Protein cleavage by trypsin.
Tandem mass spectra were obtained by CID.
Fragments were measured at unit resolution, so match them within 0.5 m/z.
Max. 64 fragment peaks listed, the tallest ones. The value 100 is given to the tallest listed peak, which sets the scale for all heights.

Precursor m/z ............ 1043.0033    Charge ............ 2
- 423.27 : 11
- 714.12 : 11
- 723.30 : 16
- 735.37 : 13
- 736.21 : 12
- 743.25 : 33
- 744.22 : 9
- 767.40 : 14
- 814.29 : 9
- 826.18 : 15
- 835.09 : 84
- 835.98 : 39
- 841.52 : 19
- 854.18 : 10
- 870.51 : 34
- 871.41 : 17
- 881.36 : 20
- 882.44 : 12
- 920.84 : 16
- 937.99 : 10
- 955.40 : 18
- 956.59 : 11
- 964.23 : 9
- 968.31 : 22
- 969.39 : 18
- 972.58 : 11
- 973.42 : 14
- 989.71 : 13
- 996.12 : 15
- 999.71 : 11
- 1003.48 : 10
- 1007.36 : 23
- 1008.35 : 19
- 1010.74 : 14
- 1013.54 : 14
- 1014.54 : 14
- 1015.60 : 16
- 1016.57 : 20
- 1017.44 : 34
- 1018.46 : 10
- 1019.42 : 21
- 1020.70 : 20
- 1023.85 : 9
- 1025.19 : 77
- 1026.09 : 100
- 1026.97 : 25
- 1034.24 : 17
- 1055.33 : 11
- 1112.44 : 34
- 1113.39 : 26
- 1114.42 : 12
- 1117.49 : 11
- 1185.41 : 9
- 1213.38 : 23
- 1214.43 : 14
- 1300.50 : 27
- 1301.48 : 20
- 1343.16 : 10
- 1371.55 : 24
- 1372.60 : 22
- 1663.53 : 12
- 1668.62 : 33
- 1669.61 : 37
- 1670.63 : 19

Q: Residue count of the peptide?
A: The peptide has 20 residues.

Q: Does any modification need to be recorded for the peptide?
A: Negative.

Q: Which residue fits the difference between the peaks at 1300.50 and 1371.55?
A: The spacing of 71.05 matches alanine (A), whose residue mass is 71.04.

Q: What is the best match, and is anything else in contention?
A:
#1 LMTAPAEASTGSSSANWLYK (near certain)

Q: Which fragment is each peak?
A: 423.27 y3 | 714.12 b7 | 723.30 y5 | 835.09 y16++ | 870.51 y17++ | 881.36 y7 | 882.44 y7 isotope | 920.84 y18++ | 955.40 b10-H2O | 956.59 b10-H2O isotope | 968.31 y8 | 973.42 b10 | 1055.33 y9 | 1112.44 y10 | 1113.39 y10 isotope | 1117.49 b12 | 1213.38 y11 | 1214.43 y11 isotope | 1300.50 y12 | 1301.48 y12 isotope | 1371.55 y13 | 1372.60 y13 isotope | 1668.62 y16 | 1669.61 y16 isotope

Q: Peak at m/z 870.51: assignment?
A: You are looking at y17++ at m/z 870.51, which corresponds to the last 17 residues (APAEASTGSSSANWLYK), charge 2+.

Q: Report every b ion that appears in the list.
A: b7, b10 and b12.

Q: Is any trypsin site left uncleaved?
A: No, none.